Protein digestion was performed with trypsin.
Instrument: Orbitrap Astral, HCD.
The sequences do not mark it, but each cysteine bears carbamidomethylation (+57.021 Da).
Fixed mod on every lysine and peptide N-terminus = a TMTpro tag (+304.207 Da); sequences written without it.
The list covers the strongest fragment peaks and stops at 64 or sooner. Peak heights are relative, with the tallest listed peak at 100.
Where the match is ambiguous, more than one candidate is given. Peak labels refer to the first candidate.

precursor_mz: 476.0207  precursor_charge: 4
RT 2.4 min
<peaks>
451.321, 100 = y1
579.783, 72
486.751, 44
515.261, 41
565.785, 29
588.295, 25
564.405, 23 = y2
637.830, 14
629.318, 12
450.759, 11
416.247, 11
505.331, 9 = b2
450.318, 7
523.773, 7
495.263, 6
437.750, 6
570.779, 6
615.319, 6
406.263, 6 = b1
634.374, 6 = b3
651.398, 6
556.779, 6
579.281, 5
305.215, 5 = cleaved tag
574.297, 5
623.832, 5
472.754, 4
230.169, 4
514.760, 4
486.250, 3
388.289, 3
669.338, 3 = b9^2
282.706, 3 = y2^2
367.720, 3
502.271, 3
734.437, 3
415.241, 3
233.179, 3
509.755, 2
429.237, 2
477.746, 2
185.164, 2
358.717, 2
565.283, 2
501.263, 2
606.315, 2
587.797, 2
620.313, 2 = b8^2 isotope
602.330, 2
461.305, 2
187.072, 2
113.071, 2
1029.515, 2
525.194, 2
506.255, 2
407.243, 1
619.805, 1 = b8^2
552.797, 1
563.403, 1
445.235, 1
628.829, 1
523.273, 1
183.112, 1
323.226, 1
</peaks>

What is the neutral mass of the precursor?
M = (m/z − 1.00728) × 4 = 1900.054 Da.

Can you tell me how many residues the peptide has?
Number of residues: 11.

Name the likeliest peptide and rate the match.
TVEM[Oxidation]RDGEVIK 0.99

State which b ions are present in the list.
b1, b2, b3, b8 and b9.

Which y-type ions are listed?
y1 and y2.

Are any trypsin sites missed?
1, located after R5.